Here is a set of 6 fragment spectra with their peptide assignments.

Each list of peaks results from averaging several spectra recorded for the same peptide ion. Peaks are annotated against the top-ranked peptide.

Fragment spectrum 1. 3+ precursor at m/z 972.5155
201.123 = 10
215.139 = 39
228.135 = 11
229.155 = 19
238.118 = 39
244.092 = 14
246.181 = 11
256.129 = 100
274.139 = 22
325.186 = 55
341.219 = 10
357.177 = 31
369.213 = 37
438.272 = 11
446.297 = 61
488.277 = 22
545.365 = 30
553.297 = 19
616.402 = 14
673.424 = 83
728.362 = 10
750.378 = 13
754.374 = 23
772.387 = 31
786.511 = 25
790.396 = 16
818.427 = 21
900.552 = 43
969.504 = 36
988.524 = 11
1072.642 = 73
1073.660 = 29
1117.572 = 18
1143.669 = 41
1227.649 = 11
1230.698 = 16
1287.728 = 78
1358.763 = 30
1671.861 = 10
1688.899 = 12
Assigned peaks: 246.181 is y2, 446.297 is y4, 545.365 is y5, 616.402 is y6, 673.424 is y7, 786.511 is y8, 900.552 is y9, 1072.642 is y11, 1143.669 is y12, 1230.698 is y13, 1287.728 is y14, 1358.763 is y15, 274.139 is b3, 488.277 is b5, 790.396 is b9, 1227.649 is b13, 229.155 is y2-NH3, 215.139 is y4-NH3++, 1671.861 is y18-NH3, 256.129 is b3-H2O, 369.213 is b4-H2O, 772.387 is b9-H2O, 201.123 is SL internal, 228.135 is VQ internal, 325.186 is PVQ internal, 341.219 is VQI internal, 357.177 is QID internal, 438.272 is PVQI internal, 553.297 is PVQID internal, 1073.660 is y11 M+1
Possible identities:
  ATTITSGGTPVQIDNTAGSATANLGAVSLVK (85%)
  (pam)-TTITSGGTPVQIDNTAGSATANLGAVSLVK (5%)
More than one peptide fits the precursor and some of the fragments.
Intensity explained: 83%; Backbone bonds with an ion: 16 of 30; Stretches of unproven order: A1-T3, I4-T5, S6-T9, P10-I13, D14-T16, T21-A22, S28-L29, V30-K31

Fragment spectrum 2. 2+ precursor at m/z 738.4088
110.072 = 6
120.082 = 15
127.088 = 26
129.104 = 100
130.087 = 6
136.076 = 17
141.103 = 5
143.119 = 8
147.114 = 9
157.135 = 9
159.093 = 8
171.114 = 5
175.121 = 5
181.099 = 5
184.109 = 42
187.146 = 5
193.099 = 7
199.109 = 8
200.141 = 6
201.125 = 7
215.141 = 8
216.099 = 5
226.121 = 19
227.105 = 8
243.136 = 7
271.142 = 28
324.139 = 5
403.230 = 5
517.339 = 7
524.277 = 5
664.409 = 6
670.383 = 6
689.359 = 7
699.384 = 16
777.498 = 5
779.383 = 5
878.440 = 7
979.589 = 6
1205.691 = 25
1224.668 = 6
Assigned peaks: 147.114 is y1, 517.339 is y5, 664.409 is y6, 777.498 is y7, 979.589 is y9, 1205.691 is y11, 271.142 is b2, 130.087 is y1-NH3, 1224.668 is b11-H2O, 129.104 is a1, 143.119 is VA-CO internal, 171.114 is VA internal, 187.146 is TL-CO internal, 199.109 is PE-CO internal, 215.141 is TL internal, 227.105 is PE internal, 689.359 is PETTLF internal, 120.082 is imm. F
Possible identities:
  (cam)-VNPETTLFLVASK (99%)
Intensity explained: 54%; Backbone bonds with an ion: 6 of 12; Stretches of unproven order: V1-N2, P3-E4, L9-S12

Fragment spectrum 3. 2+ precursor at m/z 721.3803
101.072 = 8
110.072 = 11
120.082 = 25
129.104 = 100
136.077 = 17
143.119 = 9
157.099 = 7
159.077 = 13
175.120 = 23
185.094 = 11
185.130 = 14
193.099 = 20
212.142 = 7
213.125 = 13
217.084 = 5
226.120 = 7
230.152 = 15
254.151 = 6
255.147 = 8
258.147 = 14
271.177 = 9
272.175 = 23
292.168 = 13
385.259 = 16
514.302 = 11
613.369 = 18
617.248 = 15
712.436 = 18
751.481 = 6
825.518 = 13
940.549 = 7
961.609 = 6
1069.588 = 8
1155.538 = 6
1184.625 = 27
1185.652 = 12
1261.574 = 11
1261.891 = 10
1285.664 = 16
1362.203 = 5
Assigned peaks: 175.120 is y1, 272.175 is y2, 385.259 is y3, 514.302 is y4, 613.369 is y5, 712.436 is y6, 825.518 is y7, 940.549 is y8, 1069.588 is y9, 1184.625 is y10, 1285.664 is y11, 157.099 is b1, 258.147 is b2, 617.248 is b5, 255.147 is y2-NH3, 129.104 is a1, 230.152 is a2, 217.084 is TD internal
Possible identities:
  (cam)-VTDEDLVVEIPR (99%)
Intensity explained: 59%; Backbone bonds with an ion: 11 of 11; Stretches of unproven order: none

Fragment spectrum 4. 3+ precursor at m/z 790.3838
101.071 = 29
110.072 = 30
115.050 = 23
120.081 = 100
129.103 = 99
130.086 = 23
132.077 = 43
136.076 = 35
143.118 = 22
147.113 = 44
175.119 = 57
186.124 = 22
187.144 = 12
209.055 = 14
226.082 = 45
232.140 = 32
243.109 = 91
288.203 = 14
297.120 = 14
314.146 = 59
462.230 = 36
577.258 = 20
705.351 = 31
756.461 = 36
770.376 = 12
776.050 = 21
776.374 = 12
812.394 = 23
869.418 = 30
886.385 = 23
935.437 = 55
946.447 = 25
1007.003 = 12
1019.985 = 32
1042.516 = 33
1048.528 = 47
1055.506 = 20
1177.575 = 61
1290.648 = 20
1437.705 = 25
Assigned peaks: 175.119 is y1, 232.140 is y2, 462.230 is y4, 577.258 is y5, 705.351 is y6, 935.437 is y8, 1048.528 is y9, 1177.575 is y10, 1290.648 is y11, 1437.705 is y12, 812.394 is y14++, 869.418 is y15++, 243.109 is b2, 314.146 is b3, 946.447 is y16-NH3++, 1019.985 is y17-NH3++, 1055.506 is y18-NH3++, 226.082 is b2-NH3, 297.120 is b3-NH3, 101.071 is imm. Q, 120.081 is imm. F
Possible identities:
  NQAFK(carb)NGEFIEITEKDTEGR (98%)
Intensity explained: 62%; Backbone bonds with an ion: 14 of 19; Stretches of unproven order: N1-Q2, F4-K5, G7-E8, T13-E14, T17-E18

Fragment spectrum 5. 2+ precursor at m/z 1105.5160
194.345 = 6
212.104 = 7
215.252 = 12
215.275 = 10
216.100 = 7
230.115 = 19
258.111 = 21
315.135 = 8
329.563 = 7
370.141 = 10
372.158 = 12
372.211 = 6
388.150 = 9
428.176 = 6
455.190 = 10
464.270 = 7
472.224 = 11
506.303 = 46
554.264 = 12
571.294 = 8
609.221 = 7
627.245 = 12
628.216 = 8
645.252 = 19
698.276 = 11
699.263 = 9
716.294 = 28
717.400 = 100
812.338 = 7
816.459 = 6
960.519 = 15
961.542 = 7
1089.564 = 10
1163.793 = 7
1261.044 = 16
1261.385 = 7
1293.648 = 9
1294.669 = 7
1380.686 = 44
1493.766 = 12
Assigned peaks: 506.303 is y4, 717.400 is y6, 816.459 is y7, 960.519 is y9, 1089.564 is y10, 1293.648 is y12, 1380.686 is y13, 1493.766 is y14, 628.216 is b7-H2O, 699.263 is b8-H2O, 812.338 is b9-H2O, 212.104 is PN internal, 216.100 is GGT internal, 472.224 is PNPY internal, 571.294 is PNPYV internal, 1294.669 is y12 M+1
Possible identities:
  (cm)-AEGGTGDAISGFEGSVPNPYVK (90%)
Intensity explained: 53%; Backbone bonds with an ion: 8 of 21; Stretches of unproven order: A1-A8, G11-F12, G14-S15, P17-N18, P19-K22

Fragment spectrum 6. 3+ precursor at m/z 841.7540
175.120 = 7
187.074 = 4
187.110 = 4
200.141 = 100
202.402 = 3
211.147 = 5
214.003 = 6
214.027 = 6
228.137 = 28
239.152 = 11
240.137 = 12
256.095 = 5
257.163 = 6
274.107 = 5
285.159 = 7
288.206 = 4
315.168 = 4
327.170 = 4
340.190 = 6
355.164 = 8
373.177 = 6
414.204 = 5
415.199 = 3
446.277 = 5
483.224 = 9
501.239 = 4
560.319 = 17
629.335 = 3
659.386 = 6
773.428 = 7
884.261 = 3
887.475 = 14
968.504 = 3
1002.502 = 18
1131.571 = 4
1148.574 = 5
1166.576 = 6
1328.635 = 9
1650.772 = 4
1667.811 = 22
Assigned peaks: 175.120 is y1, 288.206 is y2, 446.277 is y4, 560.319 is y5, 659.386 is y6, 773.428 is y7, 887.475 is y8, 1002.502 is y9, 1328.635 is y11, 1667.811 is y14, 1148.574 is y20++, 228.137 is b2, 285.159 is b3, 414.204 is b4, 501.239 is b5, 1650.772 is y14-NH3, 483.224 is b5-H2O, 1166.576 is b21-NH3++, 200.141 is a2, 257.163 is a3, 187.074 is GE internal, 187.110 is SV internal, 211.147 is PL internal, 256.095 is GES-H2O internal, 274.107 is GES internal, 315.168 is SVQ internal, 340.190 is PLE internal, 373.177 is VGES internal
Possible identities:
  (cam)-AVGESVQKPLEYYDNNVNGTLR (99%)
Intensity explained: 83%; Backbone bonds with an ion: 14 of 21; Stretches of unproven order: A1-V2, V6-K8, P9-E11, G19-T20

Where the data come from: Taxon: Escherichia coli. The experiment used HCD for fragmentation.